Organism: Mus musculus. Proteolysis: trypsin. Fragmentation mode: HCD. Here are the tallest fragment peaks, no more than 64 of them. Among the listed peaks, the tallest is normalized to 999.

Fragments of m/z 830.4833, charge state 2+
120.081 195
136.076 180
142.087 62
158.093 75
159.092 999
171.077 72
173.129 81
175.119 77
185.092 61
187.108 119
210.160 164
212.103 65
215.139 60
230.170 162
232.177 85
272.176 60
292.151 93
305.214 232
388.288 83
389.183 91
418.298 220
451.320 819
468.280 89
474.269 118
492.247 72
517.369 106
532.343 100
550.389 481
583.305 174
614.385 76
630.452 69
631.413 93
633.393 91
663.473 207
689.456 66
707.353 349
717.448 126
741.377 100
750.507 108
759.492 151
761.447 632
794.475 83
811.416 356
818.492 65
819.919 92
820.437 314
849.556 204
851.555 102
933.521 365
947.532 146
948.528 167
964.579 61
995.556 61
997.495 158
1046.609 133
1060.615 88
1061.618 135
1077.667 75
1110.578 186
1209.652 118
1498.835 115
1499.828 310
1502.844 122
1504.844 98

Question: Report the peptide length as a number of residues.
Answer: A total of 8 residues.

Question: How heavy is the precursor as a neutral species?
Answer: It is 1658.952 Da, since (m/z − 1.00728) × 2 gives that value.

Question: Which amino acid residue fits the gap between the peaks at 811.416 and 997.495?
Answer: The gap comes to 186.079. The residue that fits is tryptophan (W), residue mass 186.079.

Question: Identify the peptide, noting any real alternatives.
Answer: (+304.21)-YDLDWLVK(+304.21), probability 0.99

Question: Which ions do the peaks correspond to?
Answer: 451.320 = y1; 550.389 = y2; 663.473 = y3; 849.556 = y4; 964.579 = y5; 1077.667 = y6; 468.280 = b1; 583.305 = b2; 811.416 = b4; 997.495 = b5; 1110.578 = b6; 1209.652 = b7; 136.076 = imm Y; 159.092 = imm W; 305.214 = tag ion